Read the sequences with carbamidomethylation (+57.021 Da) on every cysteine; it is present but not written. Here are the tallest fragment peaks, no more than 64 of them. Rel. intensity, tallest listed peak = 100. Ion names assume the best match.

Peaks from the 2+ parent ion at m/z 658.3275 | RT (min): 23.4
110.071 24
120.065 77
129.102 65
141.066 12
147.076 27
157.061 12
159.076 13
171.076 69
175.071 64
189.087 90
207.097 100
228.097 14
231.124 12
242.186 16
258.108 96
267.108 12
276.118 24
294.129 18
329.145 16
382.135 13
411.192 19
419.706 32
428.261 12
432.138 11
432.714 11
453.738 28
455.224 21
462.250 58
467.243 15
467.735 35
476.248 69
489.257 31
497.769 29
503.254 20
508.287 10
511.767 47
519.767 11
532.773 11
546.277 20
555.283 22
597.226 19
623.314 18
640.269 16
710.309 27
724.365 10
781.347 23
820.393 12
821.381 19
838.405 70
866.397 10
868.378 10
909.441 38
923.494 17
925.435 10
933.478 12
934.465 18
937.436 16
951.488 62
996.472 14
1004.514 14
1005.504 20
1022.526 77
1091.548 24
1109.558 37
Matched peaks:
120.065 y1 +T
207.097 y2 +S
294.129 y3 +S
242.186 b2 +IK
508.287 b4 +HE
623.314 b5 +D
724.365 b6 +T
838.405 b7 +N
419.706 b7++
951.488 b8 +L
476.248 b8++
1022.526 b9 +A
511.767 b9++
1109.558 b10 +S
555.283 b10++
189.087 y2-H2O
276.118 y3-H2O
820.393 b7-H2O
821.381 b7-NH3
411.192 b7-NH3++
933.478 b8-H2O
934.465 b8-NH3
467.243 b8-H2O++
467.735 b8-NH3++
1004.514 b9-H2O
1005.504 b9-NH3
503.254 b9-NH3++
1091.548 b10-H2O
546.277 b10-H2O++
923.494 a8
141.066 int AS-H2O
147.076 int SS-CO
157.061 int SS-H2O
159.076 int AS
175.071 int SS
267.108 int HE
382.135 int HED
110.071 immonium H
Assignment: IKHEDTNLASST
How sure: more likely than not, 80%
Other contenders: LKHEDTNLASST - less likely, 20%
I/L variants: identical fragment masses.
Precursor neutral mass: 1314.640 Da

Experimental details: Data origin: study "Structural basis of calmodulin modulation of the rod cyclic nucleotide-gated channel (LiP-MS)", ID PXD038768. The sample comes from Bos taurus. The sample: material: rod outer segment membranes. The protease here was trypsin. Tandem mass spectra were obtained on Orbitrap Exploris 480 by means of HCD fragmentation.